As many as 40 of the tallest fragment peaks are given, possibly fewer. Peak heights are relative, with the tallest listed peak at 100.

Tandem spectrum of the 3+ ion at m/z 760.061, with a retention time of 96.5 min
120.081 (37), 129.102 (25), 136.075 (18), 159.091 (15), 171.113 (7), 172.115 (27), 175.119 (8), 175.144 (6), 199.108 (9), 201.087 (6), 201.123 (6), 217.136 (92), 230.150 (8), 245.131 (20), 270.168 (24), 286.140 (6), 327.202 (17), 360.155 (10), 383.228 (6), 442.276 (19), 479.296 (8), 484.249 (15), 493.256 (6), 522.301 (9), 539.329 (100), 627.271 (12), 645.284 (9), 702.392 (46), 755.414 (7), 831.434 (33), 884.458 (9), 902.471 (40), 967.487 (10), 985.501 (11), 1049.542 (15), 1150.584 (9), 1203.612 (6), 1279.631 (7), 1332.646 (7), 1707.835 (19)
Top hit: MIPTKPMTVETFAEYPPLGR [confident]
Modifications: none
Elemental formula: C104H164N24O29S2
Monoisotopic mass: 2277.1537 Da
Cleavages seen: 11 of 19
Observed mass: 2277.161 Da
Residues the ladder does not order: M1-I2, P3-K5, P6-V9, P17-G19
Explained peaks:
539.329  y5
217.136  a2
702.392  y6
902.471  y8
120.081  imm. F
831.434  y7
270.168  y5^2+
245.131  b2
442.276  y4
1707.835  y15
136.075  imm. Y
327.202  int. PTK
1049.542  y9
884.458  y8-H2O
1150.584  y10
522.301  y5-NH3
199.108  int. PT
175.119  y1
230.150  int. TK
1279.631  y11
171.113  int. LG
201.087  int. AE
201.123  int. TV

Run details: Organism of origin: Marchantia polymorpha. Proteolysis was carried out with trypsin. Fragmentation by HCD; spectra measured on Orbitrap Exploris 480.